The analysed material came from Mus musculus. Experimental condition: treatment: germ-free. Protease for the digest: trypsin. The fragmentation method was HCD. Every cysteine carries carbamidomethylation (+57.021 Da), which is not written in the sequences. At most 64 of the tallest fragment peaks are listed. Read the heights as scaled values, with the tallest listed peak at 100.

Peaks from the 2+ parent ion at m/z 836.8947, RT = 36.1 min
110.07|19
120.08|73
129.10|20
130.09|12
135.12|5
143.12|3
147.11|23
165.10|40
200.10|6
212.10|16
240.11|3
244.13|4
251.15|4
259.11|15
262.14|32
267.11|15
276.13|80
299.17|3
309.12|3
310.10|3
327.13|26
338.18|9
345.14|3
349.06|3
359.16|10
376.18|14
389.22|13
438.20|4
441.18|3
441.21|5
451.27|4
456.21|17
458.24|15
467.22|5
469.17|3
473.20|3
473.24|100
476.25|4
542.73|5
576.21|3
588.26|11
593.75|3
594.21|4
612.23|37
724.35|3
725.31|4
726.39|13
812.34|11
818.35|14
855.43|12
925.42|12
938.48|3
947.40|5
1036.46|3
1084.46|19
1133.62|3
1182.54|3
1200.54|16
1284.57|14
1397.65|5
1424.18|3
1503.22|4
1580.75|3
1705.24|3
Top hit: FQLSIHETEDPNDK
P(correct): 99%
Other possibilities: none
Modifications: none
Molecular formula: C72H109N19O27
Calculated monoisotopic mass: 1671.7740 Da
Mass error: +0.5 ppm
Bond coverage: 11 of 13
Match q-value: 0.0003
Peak assignments:
ion	m/z
imm. H	110.07
imm. F	120.08
y1-H2O	129.10
y1-NH3	130.09
y1	147.11
internal-PN	212.10
y2-H2O	244.13
internal-IH	251.15
b2-NH3	259.11
y2	262.14
internal-HE	267.11
b2	276.13
internal-DPN	327.13
internal-SIH	338.18
y3-NH3	359.16
y3	376.18
b3	389.22
internal-LSIH	451.27
y4-NH3	456.21
b4-H2O	458.24
internal-SIHE	467.22
y4	473.24
b4	476.25
y9^2	542.73
y5	588.26
b6	726.39
y7	818.35
b7	855.43
b8-H2O	938.48
y8	947.40
y9	1084.46
b10-H2O	1182.54
b10	1200.54
y11	1284.57
y12	1397.65